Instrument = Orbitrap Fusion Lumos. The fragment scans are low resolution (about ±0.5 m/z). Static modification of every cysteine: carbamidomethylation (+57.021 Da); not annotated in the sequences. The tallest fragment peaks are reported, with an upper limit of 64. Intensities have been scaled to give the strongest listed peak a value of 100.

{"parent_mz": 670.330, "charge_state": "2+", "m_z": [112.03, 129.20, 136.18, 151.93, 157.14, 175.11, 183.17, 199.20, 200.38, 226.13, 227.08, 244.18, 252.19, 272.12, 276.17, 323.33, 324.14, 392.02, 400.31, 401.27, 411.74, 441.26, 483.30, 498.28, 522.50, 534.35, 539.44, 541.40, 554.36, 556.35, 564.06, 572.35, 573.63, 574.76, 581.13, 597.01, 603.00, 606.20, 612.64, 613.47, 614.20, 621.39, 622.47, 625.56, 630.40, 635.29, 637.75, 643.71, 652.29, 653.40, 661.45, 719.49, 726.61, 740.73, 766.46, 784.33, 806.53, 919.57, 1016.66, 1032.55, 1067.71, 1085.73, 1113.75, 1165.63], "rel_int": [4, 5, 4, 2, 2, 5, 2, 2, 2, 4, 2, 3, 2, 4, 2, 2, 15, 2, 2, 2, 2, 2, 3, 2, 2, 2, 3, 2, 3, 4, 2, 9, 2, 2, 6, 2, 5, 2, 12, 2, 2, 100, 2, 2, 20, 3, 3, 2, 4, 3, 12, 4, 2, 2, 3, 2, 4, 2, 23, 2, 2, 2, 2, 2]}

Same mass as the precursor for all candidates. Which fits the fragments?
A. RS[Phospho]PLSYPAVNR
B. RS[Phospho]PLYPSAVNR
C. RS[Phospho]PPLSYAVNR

A fits best. Series b and y, matched ions: 12 for A, 9 for B and 8 for C.

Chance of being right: 99%
Ions assigned: a1 = 129.20; imm. Y = 136.18; y1 = 175.11; b2-H3PO4 = 226.13; b3-H3PO4 = 323.33; b2 = 324.14; y5-NH3 = 539.44; y5 = 556.35; precursor-H2O^2+ = 661.45; y6 = 719.49; b6-H2O = 766.46; y7 = 806.53; y9 = 1016.66; b10-H3PO4 = 1067.71; y10-H3PO4 = 1085.73